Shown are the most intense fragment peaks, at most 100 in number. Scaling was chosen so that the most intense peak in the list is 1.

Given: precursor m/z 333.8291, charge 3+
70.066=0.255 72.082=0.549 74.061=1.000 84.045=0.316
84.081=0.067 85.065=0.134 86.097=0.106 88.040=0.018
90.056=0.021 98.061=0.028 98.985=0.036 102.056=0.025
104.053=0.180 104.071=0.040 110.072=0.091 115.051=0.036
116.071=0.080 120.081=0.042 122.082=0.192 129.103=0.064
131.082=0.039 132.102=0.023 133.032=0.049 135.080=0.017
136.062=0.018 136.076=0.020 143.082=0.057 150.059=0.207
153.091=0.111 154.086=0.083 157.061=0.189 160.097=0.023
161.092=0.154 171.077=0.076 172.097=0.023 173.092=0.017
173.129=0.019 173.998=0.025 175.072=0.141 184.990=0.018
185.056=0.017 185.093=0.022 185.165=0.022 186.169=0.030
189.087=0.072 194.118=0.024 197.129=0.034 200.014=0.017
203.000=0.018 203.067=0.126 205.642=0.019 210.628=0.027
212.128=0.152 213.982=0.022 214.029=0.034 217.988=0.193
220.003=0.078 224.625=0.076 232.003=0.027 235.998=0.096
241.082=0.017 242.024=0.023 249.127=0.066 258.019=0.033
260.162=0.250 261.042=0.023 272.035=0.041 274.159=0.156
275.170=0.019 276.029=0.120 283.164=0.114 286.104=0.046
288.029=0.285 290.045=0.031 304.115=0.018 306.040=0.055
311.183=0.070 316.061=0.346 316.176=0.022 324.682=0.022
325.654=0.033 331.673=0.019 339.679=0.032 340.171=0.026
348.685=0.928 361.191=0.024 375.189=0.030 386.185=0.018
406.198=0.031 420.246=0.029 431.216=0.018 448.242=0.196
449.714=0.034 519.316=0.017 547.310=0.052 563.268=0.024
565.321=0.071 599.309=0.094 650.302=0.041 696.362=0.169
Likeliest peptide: TSDPGRHVM
Match confidence: high
Chemical formula: C40H66N14O14S
Theoretical neutral mass: 998.4604 Da
Precursor error: +5.1 ppm
Share of listed intensity explained: 50%
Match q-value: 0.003
Source protein: Regulator of microtubule dynamics protein 3 (RMDN3, Q96TC7)
Protein's organism: Homo sapiens
Order not shown by the fragments: G5-R6
Peak identities:
mz,ion
70.066,P immonium
72.082,V immonium
74.061,a1
88.040,D immonium
104.053,M immonium
110.072,H immonium
150.059,y1
161.092,a2
171.077,b2-H2O
175.072,int(SD-CO)
185.056,int(SD-H2O)
189.087,b2
203.067,int(SD)
249.127,y2
286.104,b3-H2O
304.115,b3
311.183,int(PGR)
340.171,y6-NH3++
348.685,y6++
386.185,y3
406.198,y7++
448.242,int(PGRH)
449.714,y8++
547.310,int(PGRHV)
599.309,y5
696.362,y6

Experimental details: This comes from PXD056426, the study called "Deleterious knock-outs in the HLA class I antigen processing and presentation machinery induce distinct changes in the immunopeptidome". The biological source of the sample is Homo sapiens. Sample details: strain: HAP1; material: cultured cells; extract: HLA class I immunopeptides (W6/32 immunoprecipitation). Sample preparation did not include digestion with a protease. Mass spectrometer Q Exactive HF, fragmentation HCD.